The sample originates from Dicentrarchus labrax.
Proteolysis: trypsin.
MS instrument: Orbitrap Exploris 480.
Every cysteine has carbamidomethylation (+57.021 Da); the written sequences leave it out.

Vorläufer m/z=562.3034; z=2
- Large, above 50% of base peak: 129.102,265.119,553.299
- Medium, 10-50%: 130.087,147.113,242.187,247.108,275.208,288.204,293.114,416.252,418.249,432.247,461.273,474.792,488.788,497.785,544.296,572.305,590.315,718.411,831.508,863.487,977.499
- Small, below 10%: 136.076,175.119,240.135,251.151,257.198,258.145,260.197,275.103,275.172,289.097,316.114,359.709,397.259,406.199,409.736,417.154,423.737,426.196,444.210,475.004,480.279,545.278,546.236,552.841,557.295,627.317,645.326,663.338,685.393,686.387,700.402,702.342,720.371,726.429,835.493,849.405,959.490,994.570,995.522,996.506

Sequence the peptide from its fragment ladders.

Taking the precursor at m/z 562.3034 with its charge of 2+, we get a neutral mass of 1122.592 Da.

With water plus a proton (19.018) as the starting point, the y ladder from the C-terminus reads:
y1 147.113: +128.095 = K
y2 275.208: +128.095 = K
y 461.273: +186.065 = a gap that could be W, or A + D, or E + G
y 590.315: +129.042 = E
y 718.411: +128.096 = K
y 831.508: +113.097 = L/I
y 994.570: +163.062 = Y
What is left from the last y ion to MH+: 129.03 = E

Take a proton (1.007) as the start and read the b series from the N-terminus:
b2 293.114: +292.107 = a gap that could be E + Y
b3 406.199: +113.085 = L/I
b5 663.338: +257.139 = a gap that could be E + K, or R + T
b 849.405: +186.067 = a gap that could be W, or A + D, or E + G
b 977.499: +128.094 = K
From: last b ion; to: whole peptide (MH+ - H2O); difference: 128.09 = K

Result: EYLKE<gap 186.067>KK, incomplete where a mass is shown. Any L could be I.

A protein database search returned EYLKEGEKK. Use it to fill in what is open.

GE weighs 186.064, for the gap of 186.067.
Its calculated mass is 1122.592 Da, and the precursor gives 1122.592.

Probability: 99%
Fragment matches: 147.11 -> y1 +K, 275.21 -> y2 +K, 461.27 -> y4 +GE, 590.32 -> y5 +E, 718.41 -> y6 +K, 359.71 -> y6^2+, 831.51 -> y7 +L, 416.25 -> y7^2+, 994.57 -> y8 +Y, 497.79 -> y8^2+, 293.11 -> b2 +EY, 406.20 -> b3 +L, 663.34 -> b5 +KE, 849.41 -> b7 +GE, 977.50 -> b8 +K, 129.10 -> y1-H2O, 130.09 -> y1-NH3, 257.20 -> y2-H2O, 572.31 -> y5-H2O, 700.40 -> y6-H2O, 275.10 -> b2-H2O, 645.33 -> b5-H2O, 702.34 -> b6-H2O, 959.49 -> b8-H2O, 265.12 -> a2, 553.30 -> prec-H2O^2+, 240.14 -> int. KE-H2O, 242.19 -> int. LK, 258.15 -> int. KE, 316.11 -> int. EGE, 444.21 -> int. KEGE, 136.08 -> imm. Y